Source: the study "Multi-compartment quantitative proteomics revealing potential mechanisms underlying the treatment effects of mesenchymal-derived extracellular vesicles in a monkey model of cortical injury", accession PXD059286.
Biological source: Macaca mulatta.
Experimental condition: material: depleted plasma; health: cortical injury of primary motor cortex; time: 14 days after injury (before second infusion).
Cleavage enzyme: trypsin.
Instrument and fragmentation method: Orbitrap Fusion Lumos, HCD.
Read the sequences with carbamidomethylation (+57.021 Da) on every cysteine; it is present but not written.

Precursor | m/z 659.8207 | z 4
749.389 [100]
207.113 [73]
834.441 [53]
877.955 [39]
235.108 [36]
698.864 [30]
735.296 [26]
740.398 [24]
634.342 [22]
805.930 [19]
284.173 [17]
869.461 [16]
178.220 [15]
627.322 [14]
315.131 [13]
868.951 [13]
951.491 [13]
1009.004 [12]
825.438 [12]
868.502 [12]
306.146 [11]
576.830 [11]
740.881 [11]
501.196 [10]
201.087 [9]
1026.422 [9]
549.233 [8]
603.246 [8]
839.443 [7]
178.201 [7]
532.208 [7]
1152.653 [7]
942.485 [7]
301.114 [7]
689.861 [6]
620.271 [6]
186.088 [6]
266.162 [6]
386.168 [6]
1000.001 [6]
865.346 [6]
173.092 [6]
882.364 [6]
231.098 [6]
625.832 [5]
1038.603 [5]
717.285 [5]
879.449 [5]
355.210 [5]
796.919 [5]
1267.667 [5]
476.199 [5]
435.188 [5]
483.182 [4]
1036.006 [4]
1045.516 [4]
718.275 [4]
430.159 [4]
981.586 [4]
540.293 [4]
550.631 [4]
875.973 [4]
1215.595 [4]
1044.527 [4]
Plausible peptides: {"AYAENADFSGLTEDNGLKLSNAAHK": 0.99}
Elemental formula: C113H174N32O41 | Calculated mass: 2635.2514 Da | Explained intensity: 86% | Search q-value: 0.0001 | Measured neutral mass: 2635.254 Da | Order taken from the database: A1-Y2, K18-L19, N21-A22, H24-K25
Peak assignments:
| m/z | ion |
|---|---|
| 749.389 | y(14)++ |
| 207.113 | a(2) |
| 834.441 | y(16)++ |
| 877.955 | y(17)++ |
| 235.108 | b(2) |
| 698.864 | y(13)++ |
| 735.296 | b(7) |
| 634.342 | y(12)++ |
| 805.930 | y(15)++ |
| 284.173 | y(2) |
| 627.322 | y(6) |
| 315.131 | internal AEN |
| 868.951 | y(17)-H2O++ |
| 951.491 | y(18)++ |
| 1009.004 | y(19)++ |
| 825.438 | y(16)-H2O++ |
| 868.502 | y(8) |
| 306.146 | b(3) |
| 576.830 | y(11)++ |
| 740.881 | y(14)-NH3++ |
| 201.087 | internal AE |
| 1026.422 | b(10) |
| 549.233 | b(5) |
| 603.246 | b(6)-NH3 |
| 532.208 | b(5)-NH3 |
| 1152.653 | y(11) |
| 942.485 | y(18)-H2O++ |
| 301.114 | internal NAD |
| 689.861 | y(13)-H2O++ |
| 620.271 | b(6) |
| 186.088 | internal NA |
| 266.162 | y(2)-H2O |
| 386.168 | internal AENA |
| 1000.001 | y(19)-H2O++ |
| 865.346 | b(8)-NH3 |
| 173.092 | internal AE-CO |
| 882.364 | b(8) |
| 231.098 | internal TE |
| 625.832 | y(12)-NH3++ |
| 1038.603 | y(10) |
| 717.285 | b(7)-H2O |
| 355.210 | y(3) |
| 796.919 | y(15)-H2O++ |
| 435.188 | b(4) |
| 1036.006 | y(20)-NH3++ |
| 718.275 | b(7)-NH3 |
| 430.159 | internal ENAD |
| 981.586 | y(9) |
| 540.293 | y(5) |
| 1044.527 | y(20)++ |